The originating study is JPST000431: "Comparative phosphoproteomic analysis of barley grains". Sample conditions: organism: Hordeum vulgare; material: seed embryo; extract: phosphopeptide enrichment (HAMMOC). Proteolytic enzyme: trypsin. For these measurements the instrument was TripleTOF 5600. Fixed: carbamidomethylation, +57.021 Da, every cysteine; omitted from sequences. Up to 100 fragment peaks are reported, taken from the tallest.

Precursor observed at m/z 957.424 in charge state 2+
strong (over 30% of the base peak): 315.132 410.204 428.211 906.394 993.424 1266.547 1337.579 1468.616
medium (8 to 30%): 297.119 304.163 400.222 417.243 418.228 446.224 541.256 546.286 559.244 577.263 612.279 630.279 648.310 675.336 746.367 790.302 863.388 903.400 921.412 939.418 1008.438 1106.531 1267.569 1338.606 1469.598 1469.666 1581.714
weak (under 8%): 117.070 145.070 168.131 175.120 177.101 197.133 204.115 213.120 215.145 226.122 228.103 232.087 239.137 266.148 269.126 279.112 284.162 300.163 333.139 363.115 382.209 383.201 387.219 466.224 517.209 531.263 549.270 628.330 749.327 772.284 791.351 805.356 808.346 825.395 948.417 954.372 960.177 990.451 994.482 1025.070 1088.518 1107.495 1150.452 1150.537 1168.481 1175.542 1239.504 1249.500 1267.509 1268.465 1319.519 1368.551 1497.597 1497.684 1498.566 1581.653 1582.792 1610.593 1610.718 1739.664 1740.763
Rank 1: SGSTIMACISCAEELER
ID confidence: 99%
Mods: only the fixed ones; Monoisotopic mass: 1912.8329 Da; Bonds covered: 13 of 16; Residues the ladder does not order: S1-T4
Explained peaks: 175.120 = y1 | 304.163 = y2 | 315.132 = b4-H2O | 333.139 = b4 | 363.115 = internal-MAC | 400.222 = y3-NH3 | 417.243 = y3 | 418.228 = a5 | 428.211 = b5-H2O | 446.224 = b5 | 546.286 = y4 | 549.270 = a6 | 559.244 = b6-H2O | 577.263 = b6 | 630.279 = b7-H2O | 648.310 = b7 | 675.336 = y5 | 746.367 = y6 | 791.351 = y13²⁺ | 808.346 = b8 | 903.400 = b9-H2O | 906.394 = y7 | 921.412 = b9 | 948.417 = parent-H2O²⁺ | 990.451 = b10-H2O | 993.424 = y8 | 1008.438 = b10 | 1088.518 = y9-H2O | 1106.531 = y9 | 1150.452 = b11-H2O | 1168.481 = b11 | 1239.504 = b12 | 1249.500 = y10-NH3 | 1266.547 = y10 | 1337.579 = y11 | 1368.551 = b13 | 1468.616 = y12 | 1469.598 = a14 | 1497.597 = b14 | 1581.714 = y13 | 1610.718 = b15